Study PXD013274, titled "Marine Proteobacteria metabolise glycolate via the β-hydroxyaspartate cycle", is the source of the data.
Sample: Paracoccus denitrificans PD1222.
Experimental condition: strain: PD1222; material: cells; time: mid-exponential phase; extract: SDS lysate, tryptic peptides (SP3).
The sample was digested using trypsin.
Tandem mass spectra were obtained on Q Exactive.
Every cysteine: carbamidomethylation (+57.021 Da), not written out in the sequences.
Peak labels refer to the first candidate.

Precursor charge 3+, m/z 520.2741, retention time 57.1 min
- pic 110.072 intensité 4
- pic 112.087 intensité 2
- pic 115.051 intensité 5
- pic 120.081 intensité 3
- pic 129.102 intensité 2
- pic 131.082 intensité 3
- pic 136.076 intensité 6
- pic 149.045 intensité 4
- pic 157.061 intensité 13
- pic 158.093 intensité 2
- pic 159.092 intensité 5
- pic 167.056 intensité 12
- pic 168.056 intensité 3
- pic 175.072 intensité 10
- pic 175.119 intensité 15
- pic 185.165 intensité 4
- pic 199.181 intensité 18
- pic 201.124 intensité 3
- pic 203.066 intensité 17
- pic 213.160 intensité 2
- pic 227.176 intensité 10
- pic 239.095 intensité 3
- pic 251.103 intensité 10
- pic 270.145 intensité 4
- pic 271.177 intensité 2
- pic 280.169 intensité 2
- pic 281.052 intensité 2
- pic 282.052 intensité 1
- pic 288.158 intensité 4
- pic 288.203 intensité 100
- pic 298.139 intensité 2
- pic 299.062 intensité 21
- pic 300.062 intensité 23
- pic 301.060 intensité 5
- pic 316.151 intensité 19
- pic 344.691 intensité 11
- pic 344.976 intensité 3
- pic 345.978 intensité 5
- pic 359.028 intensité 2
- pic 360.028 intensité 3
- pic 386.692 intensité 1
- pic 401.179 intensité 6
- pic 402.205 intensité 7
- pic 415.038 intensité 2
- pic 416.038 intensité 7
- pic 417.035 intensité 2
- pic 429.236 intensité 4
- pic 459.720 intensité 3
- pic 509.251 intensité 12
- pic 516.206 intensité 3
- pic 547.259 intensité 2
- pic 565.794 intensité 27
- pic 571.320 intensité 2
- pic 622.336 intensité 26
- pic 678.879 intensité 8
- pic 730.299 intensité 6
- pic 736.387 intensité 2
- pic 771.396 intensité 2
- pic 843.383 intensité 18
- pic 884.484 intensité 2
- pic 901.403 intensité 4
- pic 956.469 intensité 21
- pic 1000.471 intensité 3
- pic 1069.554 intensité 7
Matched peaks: 175.119 y(1)+ +R; 288.203 y(2)+ +I; 280.169 y(4)++ +RD; 344.691 y(5)++ +E; 402.205 y(6)++ +D; 459.720 y(7)++ +D; 509.251 y(8)++ +V; 565.794 y(9)++ +I; 622.336 y(10)++ +L; 678.879 y(11)++ +I; 736.387 y(12)++ +D; 203.066 b(2)+ +SD; 316.151 b(3)+ +I; 429.236 b(4)+ +L; 158.093 y(1)-NH3+; 271.177 y(2)-NH3+; 901.403 y(7)-NH3+; 298.139 b(3)-H2O+; 175.072 a(2)+; 288.158 a(3)+; 185.165 internal IV-CO; 199.181 internal IL-CO; 213.160 internal IV; 227.176 internal IL; 401.179 internal DER; 516.206 internal DDER; 112.087 imm R-NH3
Call: SDILIVDDERDIR
Probability: 99%
Close rivals: none close
Elemental formula: C65H111N19O25
Calculated monoisotopic mass: 1557.7999 Da
Error: +0.4 ppm
Taxon: Paracoccus denitrificans
Neutral mass: 1557.800 Da
Stretches of unproven order: R10-D11